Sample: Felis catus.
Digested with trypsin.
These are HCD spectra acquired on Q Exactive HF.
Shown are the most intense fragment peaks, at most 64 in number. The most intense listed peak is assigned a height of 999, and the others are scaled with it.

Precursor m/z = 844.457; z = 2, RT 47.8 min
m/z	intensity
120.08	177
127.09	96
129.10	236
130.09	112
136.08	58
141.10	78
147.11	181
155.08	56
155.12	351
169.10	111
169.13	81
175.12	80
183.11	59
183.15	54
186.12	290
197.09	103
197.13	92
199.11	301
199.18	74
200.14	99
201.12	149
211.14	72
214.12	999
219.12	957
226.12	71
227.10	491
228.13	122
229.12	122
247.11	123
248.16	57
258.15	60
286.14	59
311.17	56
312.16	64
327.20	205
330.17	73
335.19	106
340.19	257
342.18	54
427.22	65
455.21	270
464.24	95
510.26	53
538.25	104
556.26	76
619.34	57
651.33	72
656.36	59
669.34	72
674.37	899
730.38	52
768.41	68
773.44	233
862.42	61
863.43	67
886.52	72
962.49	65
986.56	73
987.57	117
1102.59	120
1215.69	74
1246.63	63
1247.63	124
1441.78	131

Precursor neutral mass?
Neutral mass = 2 × (m/z − 1.00728) = 1686.899 Da.

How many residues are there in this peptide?
The peptide has 15 residues.

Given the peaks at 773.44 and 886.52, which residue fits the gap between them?
The difference is 113.08, which corresponds to leucine or isoleucine (L/I), residue mass 113.08.

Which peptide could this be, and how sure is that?
M(+15.99)VPELDTIVPLESTK, probability 0.99

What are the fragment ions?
[(129.10, "y1-18"), (130.09, "y1-17"), (147.11, "y1"), (183.11, "b2-64"), (219.12, "a2"), (247.11, "b2"), (248.16, "y2"), (312.16, "internal LDT-18"), (330.17, "internal LDT"), (335.19, "y3"), (340.19, "internal PEL"), (427.22, "internal PLES"), (455.21, "internal PELD"), (464.24, "y4"), (556.26, "internal PELDT"), (656.36, "y6-18"), (669.34, "internal PELDTI"), (674.37, "y6"), (773.44, "y7"), (886.52, "y8"), (987.57, "y9"), (1102.59, "y10"), (1215.69, "y11"), (1441.78, "y13")]

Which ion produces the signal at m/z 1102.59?
The m/z 1102.59 peak is y10, meaning the last 10 residues (DTIVPLESTK), charge 1+.

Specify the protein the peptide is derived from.
Propionyl-CoA carboxylase beta chain, mitochondrial (PCCB, A0ABI7ZH36), residues 390 to 404.

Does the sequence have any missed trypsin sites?
No.